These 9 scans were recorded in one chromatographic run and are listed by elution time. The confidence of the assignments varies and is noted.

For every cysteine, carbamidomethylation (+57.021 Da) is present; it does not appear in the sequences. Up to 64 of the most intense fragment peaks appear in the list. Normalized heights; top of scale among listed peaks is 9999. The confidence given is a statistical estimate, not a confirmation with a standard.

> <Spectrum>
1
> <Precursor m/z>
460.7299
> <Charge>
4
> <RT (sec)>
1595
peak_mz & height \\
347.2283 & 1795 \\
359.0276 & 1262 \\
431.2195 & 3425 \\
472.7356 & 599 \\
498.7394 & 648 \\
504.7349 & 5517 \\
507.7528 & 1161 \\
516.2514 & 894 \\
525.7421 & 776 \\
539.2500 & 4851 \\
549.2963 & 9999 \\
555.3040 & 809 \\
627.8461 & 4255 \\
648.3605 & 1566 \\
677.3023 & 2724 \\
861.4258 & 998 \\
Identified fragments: {"347.2283": "y3", "549.2963": "y5", "648.3605": "y6", "677.3023": "b6", "861.4258": "b8", "431.2195": "b8 2+", "504.7349": "b9 2+", "539.2500": "b10-H2O 2+"}
First choice: SDSIHHIAM(+15.99)SPVSDSLK - 90%
Source protein: (thale cress) hypothetical protein (At3g20680, A0A384KMG1)

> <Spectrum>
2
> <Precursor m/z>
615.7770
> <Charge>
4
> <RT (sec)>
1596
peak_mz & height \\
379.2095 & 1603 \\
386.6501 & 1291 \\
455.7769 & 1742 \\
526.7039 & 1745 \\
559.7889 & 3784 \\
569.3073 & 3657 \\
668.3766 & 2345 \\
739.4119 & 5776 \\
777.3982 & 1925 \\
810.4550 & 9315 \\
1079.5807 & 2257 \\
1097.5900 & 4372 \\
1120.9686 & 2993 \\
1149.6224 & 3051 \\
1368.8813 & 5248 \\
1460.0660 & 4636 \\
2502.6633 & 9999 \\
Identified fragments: {"569.3073": "y5", "668.3766": "y6", "739.4119": "y7", "810.4550": "y8", "1097.5900": "y11", "1079.5807": "y11-H2O", "379.2095": "internal AAVH"}
First choice: GPHNM(+15.99)CGM(+15.99)DTMVSTVAAVHTSPK - 25%; else GPHNM(+15.99)CGMDTM(+15.99)VSTVAAVHTSPK - 15%; else GPHNMCGM(+15.99)DTM(+15.99)VSTVAAVHTSPK - 15%
Same sequence; the site is what is uncertain.

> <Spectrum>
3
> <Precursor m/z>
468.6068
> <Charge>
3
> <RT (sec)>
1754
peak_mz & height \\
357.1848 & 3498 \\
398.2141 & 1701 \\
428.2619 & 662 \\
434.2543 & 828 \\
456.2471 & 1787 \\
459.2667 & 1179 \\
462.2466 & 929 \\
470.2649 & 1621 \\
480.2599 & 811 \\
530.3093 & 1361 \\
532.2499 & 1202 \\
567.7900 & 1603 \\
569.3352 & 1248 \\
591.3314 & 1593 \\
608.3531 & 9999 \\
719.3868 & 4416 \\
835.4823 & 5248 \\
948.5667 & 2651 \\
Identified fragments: {"398.2141": "y3", "608.3531": "y5", "835.4823": "y7", "948.5667": "y8", "456.2471": "b5", "569.3352": "b6", "591.3314": "y5-NH3", "719.3868": "y6-NH3", "462.2466": "internal PINH"}
First choice: VDGALIVQPINHK - 90%

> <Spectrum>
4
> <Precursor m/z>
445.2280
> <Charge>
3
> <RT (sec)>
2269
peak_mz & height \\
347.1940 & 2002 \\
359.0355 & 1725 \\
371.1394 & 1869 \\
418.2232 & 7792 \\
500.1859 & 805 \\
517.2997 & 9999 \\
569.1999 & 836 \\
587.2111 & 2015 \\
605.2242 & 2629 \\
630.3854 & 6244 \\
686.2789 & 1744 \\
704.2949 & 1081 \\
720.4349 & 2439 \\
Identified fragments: {"347.1940": "y3", "517.2997": "y5", "630.3854": "y6", "605.2242": "b5", "704.2949": "b6", "500.1859": "b4-H2O", "587.2111": "b5-H2O", "686.2789": "b6-H2O"}
First choice: TDWDSVIVAEAK - 90%

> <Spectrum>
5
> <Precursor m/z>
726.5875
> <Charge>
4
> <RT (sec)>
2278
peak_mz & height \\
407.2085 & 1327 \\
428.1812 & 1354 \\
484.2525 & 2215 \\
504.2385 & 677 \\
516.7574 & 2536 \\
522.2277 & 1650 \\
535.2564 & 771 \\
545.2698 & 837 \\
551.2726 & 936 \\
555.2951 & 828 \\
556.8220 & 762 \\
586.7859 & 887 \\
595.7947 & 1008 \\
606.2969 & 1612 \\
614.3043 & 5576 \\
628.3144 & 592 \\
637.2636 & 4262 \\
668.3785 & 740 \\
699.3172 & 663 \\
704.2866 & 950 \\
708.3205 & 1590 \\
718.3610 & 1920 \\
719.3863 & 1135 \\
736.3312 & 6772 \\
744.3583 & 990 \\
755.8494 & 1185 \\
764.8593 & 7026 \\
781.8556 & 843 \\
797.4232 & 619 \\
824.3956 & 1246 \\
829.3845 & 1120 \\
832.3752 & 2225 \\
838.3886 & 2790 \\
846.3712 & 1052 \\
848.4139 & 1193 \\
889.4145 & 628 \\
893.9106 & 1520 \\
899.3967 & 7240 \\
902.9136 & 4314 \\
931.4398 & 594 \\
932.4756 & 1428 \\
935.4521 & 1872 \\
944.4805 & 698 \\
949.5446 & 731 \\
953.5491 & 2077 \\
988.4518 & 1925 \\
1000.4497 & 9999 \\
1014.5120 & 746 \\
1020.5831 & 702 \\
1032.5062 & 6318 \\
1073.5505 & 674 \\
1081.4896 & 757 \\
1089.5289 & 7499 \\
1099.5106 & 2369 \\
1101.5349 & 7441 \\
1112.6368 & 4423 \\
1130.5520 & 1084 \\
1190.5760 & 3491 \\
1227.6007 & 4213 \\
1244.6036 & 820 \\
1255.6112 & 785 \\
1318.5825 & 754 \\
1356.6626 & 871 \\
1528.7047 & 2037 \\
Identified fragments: {"407.2085": "y3", "637.2636": "y5", "736.3312": "y6", "899.3967": "y7", "1000.4497": "y8", "1099.5106": "y9", "1101.5349": "b10", "551.2726": "b10 2+", "1255.6112": "b12", "628.3144": "b12 2+", "1356.6626": "b13", "1528.7047": "b15", "764.8593": "b15 2+", "838.3886": "b16 2+", "902.9136": "b17 2+", "1081.4896": "y9-H2O", "755.8494": "b15-H2O 2+", "829.3845": "b16-H2O 2+", "893.9106": "b17-H2O 2+", "428.1812": "internal PGTGD"}
First choice: LPDSFRPSSNPGTGDFEVTYVDDTMR - 90%

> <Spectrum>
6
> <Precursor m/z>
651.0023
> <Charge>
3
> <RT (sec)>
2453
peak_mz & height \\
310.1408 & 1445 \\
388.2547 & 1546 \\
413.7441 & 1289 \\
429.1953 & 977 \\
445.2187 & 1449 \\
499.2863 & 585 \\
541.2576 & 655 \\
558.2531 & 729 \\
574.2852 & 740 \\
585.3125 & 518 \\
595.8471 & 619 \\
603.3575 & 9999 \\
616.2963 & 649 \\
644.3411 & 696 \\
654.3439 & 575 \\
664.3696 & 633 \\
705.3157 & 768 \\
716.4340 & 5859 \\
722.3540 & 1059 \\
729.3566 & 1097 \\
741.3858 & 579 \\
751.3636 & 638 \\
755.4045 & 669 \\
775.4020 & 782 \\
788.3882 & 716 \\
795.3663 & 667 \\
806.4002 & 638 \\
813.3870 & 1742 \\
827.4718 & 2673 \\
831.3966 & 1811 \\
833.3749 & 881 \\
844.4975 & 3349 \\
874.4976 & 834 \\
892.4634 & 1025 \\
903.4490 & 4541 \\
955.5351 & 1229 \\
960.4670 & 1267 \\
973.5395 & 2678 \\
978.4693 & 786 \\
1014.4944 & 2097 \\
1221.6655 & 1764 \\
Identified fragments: {"388.2547": "y4", "603.3575": "y6", "716.4340": "y7", "844.4975": "y8", "973.5395": "y9", "1221.6655": "y11", "831.3966": "b8", "978.4693": "b9", "499.2863": "y5-NH3", "827.4718": "y8-NH3", "413.7441": "y8-H2O 2+", "955.5351": "y9-H2O", "813.3870": "b8-H2O", "960.4670": "b9-H2O", "705.3157": "internal PTETFE"}
First choice: LTGMPTETFEQISQAVAK - 90%

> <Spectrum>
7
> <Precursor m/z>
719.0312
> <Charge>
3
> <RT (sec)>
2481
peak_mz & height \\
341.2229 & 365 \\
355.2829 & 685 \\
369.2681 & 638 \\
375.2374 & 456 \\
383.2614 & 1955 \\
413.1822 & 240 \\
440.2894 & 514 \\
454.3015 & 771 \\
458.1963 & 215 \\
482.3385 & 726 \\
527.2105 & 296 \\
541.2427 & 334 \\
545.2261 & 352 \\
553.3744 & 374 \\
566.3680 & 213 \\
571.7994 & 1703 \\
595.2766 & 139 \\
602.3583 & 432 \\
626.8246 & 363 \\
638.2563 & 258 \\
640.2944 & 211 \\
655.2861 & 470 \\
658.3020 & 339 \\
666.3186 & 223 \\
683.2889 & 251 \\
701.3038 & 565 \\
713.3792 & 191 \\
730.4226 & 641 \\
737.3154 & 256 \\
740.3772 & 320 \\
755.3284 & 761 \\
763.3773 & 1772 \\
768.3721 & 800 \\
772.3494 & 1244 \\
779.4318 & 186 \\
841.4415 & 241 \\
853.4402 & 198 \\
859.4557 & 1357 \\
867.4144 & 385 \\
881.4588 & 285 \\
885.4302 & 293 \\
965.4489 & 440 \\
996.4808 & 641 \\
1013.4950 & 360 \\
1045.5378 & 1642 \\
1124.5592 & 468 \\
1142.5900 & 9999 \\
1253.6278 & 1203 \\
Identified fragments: {"602.3583": "y5", "730.4226": "y6", "859.4557": "y7", "1045.5378": "y8", "1142.5900": "y9", "571.7994": "y9 2+", "772.3494": "b8", "885.4302": "b9", "1013.4950": "b10", "713.3792": "y6-NH3", "841.4415": "y7-H2O", "1253.6278": "y10-NH3", "626.8246": "y10-H2O 2+", "755.3284": "b8-NH3", "867.4144": "b9-H2O", "996.4808": "b10-NH3", "341.2229": "internal NIL", "413.1822": "internal PWE", "541.2427": "internal QPWE", "655.2861": "internal PWEQN", "768.3721": "internal PWEQNI"}
First choice: NLSAGEEALQPWEQNILDK - 90%

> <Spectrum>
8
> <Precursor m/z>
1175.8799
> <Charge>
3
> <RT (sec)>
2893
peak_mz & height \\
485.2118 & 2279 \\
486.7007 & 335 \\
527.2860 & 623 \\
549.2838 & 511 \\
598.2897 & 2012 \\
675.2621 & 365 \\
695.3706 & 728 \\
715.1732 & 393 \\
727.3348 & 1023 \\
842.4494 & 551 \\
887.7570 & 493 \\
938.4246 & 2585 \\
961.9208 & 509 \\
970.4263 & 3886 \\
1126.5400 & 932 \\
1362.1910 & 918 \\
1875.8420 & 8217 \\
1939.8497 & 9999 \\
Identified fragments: {"549.2838": "y4", "1126.5400": "y9", "1939.8497": "y18", "970.4263": "y18 2+", "485.2118": "b4", "598.2897": "b5", "727.3348": "b6", "1875.8420": "y18-CH4SO", "938.4246": "y18-CH4SO 2+", "961.9208": "y18-NH3 2+", "527.2860": "internal PTSGLA"}
First choice: (-17.03)-QLMEIEFPTSGLASVPGDGEGATEM(+15.99)TESINM(+15.99)IR - 60%

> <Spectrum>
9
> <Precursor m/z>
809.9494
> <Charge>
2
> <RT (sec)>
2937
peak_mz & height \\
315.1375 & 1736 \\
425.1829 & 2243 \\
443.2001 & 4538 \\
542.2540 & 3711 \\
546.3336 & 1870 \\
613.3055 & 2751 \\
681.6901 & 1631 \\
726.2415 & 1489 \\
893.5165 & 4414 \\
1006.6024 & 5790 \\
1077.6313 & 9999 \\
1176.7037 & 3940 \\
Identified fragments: {"546.3336": "y5", "893.5165": "y8", "1006.6024": "y9", "1077.6313": "y10", "1176.7037": "y11", "315.1375": "b3", "443.2001": "b4", "542.2540": "b5", "613.3055": "b6", "425.1829": "b4-H2O"}
First choice: (+42.01)-GSQQVAISFLTNLAK - 90%

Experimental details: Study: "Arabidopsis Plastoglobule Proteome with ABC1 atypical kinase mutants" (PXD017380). Species: Arabidopsis thaliana. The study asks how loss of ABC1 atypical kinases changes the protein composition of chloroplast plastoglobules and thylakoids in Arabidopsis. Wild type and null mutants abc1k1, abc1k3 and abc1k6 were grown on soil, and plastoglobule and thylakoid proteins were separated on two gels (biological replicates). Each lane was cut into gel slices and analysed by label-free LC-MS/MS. Recorded for this sample: strain: Col-0; time: 2.5 weeks growth; medium: soil, 16 hour photoperiod. Digestion enzyme: trypsin. MS used: Q Exactive.